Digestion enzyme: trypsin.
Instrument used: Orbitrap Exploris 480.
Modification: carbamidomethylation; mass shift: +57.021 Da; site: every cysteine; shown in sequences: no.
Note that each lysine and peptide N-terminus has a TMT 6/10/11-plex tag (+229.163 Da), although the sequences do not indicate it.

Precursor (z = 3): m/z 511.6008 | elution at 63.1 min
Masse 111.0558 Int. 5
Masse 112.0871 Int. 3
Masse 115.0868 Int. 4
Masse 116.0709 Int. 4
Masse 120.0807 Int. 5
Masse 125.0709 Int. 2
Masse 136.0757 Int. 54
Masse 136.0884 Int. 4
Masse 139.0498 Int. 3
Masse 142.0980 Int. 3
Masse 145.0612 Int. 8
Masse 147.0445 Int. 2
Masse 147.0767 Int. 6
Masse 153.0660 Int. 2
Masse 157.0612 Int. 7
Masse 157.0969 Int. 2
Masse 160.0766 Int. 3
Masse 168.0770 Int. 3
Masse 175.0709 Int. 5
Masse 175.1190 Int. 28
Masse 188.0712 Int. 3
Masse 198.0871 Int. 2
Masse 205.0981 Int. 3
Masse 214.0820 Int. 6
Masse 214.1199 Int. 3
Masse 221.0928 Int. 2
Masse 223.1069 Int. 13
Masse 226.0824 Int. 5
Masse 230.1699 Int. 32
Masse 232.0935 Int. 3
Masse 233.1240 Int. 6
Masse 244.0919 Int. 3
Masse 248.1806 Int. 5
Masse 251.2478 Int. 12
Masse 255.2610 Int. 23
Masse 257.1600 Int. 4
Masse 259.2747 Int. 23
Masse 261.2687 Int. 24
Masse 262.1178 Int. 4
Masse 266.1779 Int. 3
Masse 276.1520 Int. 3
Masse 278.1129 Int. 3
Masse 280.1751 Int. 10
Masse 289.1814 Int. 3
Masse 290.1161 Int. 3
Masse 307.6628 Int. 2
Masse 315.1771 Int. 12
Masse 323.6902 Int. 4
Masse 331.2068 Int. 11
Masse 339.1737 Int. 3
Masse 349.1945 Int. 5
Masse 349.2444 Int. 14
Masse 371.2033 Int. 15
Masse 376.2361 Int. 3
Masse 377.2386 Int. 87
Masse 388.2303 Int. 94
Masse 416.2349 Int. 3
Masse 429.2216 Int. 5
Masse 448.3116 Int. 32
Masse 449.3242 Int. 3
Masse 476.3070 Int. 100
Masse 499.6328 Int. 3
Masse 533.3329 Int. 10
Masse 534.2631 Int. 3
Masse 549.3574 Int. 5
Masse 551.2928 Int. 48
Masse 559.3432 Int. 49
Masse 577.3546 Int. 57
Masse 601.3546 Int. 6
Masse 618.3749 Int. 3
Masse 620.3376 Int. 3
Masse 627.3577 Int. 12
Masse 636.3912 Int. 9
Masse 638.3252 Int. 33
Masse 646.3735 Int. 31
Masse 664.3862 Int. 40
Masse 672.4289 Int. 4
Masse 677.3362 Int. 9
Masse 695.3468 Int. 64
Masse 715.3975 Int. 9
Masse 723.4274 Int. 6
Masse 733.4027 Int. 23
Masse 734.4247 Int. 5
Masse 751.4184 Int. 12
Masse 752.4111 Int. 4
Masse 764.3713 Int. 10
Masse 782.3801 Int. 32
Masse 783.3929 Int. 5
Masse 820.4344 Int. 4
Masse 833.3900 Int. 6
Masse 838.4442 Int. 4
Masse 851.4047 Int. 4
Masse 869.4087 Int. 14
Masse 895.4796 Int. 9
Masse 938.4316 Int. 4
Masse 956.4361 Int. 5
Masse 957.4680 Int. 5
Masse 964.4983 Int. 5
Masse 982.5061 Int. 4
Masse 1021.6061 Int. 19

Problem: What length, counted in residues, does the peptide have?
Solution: 13 residues long.

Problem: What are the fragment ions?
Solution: 175.12 (y1), 331.21 (y3), 388.23 (y4), 551.29 (y5), 276.15 (y5^2), 638.33 (y6), 695.35 (y7), 782.38 (y8), 869.41 (y9), 956.44 (y10), 377.24 (b1), 476.31 (b2), 577.35 (b3), 664.39 (b4), 751.42 (b5), 838.44 (b6), 895.48 (b7), 982.51 (b8), 257.16 (y2-NH3), 371.20 (y4-NH3), 534.26 (y5-NH3), 677.34 (y7-H2O), 339.17 (y7-H2O^2), 764.37 (y8-H2O), 851.40 (y9-H2O), 938.43 (y10-H2O), 559.34 (b3-H2O), 646.37 (b4-H2O), 733.40 (b5-H2O), 820.43 (b6-H2O), 964.50 (b8-H2O), 349.24 (a1), 448.31 (a2), 549.36 (a3), 636.39 (a4), 723.43 (a5), 145.06 (internal SG), 147.08 (internal SS-CO), 157.06 (internal SS-H2O), 157.10 (internal GV), 175.07 (internal SS), 214.08 (internal SSG-H2O), 214.12 (internal GGV), 221.09 (internal YG), 232.09 (internal SSG), 278.11 (internal YGG), 112.09 (imm(R-NH3)), 120.08 (imm(F)), 136.08 (imm(Y)), 230.17 (whole tag)

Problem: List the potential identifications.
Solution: FVTSSSGSYGGVR
Certainty: firm

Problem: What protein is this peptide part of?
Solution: Keratin, type I cytoskeletal 19 (Krt19, P19001), residues 52 to 64.

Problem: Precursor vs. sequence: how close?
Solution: The mass error is -1.8 ppm, as the calculated m/z is 511.6017.